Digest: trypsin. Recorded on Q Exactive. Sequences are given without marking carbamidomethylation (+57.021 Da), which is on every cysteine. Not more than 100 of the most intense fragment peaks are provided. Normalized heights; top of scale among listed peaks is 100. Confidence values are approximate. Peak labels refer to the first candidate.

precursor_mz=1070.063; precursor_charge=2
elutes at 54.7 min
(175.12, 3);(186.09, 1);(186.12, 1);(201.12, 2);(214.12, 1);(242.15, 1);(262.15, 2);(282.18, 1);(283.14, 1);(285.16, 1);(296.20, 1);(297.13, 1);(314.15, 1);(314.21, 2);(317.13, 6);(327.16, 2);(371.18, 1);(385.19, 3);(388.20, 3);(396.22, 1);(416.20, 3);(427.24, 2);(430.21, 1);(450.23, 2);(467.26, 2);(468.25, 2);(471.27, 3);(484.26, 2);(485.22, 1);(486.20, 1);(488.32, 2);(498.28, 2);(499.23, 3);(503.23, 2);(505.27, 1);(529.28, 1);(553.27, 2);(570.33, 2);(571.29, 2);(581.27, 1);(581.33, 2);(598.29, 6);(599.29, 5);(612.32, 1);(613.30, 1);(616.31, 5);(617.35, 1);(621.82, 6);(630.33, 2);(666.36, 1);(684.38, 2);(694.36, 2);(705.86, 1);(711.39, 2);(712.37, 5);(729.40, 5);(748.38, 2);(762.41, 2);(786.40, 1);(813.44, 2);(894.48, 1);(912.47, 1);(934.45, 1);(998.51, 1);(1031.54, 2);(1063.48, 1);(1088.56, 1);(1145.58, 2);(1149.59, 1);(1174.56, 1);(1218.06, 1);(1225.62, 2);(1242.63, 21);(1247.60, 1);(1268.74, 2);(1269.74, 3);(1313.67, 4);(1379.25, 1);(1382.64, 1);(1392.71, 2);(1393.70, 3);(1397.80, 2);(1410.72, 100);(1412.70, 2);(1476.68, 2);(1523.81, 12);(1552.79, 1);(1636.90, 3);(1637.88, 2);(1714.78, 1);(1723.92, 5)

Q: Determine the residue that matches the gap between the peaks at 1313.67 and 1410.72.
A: Between the peaks lies a gap of 97.05, matching proline (P), for which the residue mass is 97.05.

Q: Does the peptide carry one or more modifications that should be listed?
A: No modification to report.

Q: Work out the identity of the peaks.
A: 175.12: y1, 186.09: internal AN, 186.12: internal NV-CO, 201.12: internal SL, 214.12: internal NV, 262.15: y2, 282.18: internal LPA, 283.14: internal APGG, 285.16: internal ANV, 296.20: internal SLL-H2O, 314.21: internal SLL, 317.13: b3, 388.20: a4, 416.20: b4, 485.22: b5-H2O, 486.20: b5-NH3, 488.32: y4, 503.23: b5, 599.29: b6-NH3, 613.30: y12-NH3²⁺, 616.31: b6, 621.82: y12²⁺, 705.86: y14²⁺, 711.39: b7-H2O, 712.37: b7-NH3, 729.40: b7, 762.41: y15²⁺, 1031.54: y9, 1088.56: y10, 1145.58: y11, 1242.63: y12, 1313.67: y13, 1392.71: y14-H2O, 1393.70: b15, 1410.72: y14, 1523.81: y15, 1636.90: y16, 1723.92: y17

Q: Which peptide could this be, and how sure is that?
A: MANVSLLPAPGGPSTEELISR, probability 0.99
Apparently also in the isolation window: SGLSVSEISYGNWITHGDQIEADAATACVR/3 at m/z 1069.84, with 748.38: y7, 1063.48: y10, 1476.68: y14, 1714.78: y16